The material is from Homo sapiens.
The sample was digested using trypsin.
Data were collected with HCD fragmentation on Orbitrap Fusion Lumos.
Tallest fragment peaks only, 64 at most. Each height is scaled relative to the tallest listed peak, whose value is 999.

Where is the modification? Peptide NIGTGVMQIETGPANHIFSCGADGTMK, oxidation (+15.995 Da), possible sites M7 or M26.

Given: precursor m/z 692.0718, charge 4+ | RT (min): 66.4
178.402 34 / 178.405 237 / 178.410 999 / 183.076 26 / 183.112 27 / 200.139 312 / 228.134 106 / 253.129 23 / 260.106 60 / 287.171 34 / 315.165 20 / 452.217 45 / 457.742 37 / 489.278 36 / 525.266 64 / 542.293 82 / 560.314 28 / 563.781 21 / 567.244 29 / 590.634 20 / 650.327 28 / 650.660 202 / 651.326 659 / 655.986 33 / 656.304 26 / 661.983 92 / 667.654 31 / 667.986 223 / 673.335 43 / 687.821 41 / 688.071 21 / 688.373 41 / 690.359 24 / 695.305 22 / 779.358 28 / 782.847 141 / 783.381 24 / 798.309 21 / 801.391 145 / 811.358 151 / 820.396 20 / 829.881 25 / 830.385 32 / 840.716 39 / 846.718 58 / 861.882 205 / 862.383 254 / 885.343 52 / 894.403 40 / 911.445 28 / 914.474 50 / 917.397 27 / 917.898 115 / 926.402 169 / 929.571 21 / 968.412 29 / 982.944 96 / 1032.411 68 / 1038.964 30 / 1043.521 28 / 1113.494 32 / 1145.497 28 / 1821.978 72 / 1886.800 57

The modification sits at M26, so the peptide is NIGTGVMQIETGPANHIFSCGADGTM(+15.99)K. Putting the modification on M26 matches y16++ at 811.358, y17++ at 861.882 and y18++ at 926.402; putting it on M7 does not.

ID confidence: 0.99
Explained peaks:
452.217  y4+
567.244  y5+
695.305  y7+
798.309  y8+
885.343  y9+
1032.411  y10+
1145.497  y11+
782.847  y15++
811.358  y16++
861.882  y17++
926.402  y18++
982.944  y19++
846.718  y25+++
228.134  b2+
542.293  b6+
673.335  b7+
801.391  b8+
914.474  b9+
1043.521  b10+
968.412  y10-CH4SO+
779.358  y16-CH4SO++
829.881  y17-CH4SO++
894.403  y18-CH4SO++
917.397  y18-H2O++
525.266  b6-NH3+
656.304  b7-NH3+
783.381  b8-H2O+
200.139  a2+
687.821  precursor-NH3++++
315.165  internal GTGV
688.071  precursor-NH3++++ M+1
830.385  y17-CH4SO++ M+1
862.383  y17++ M+1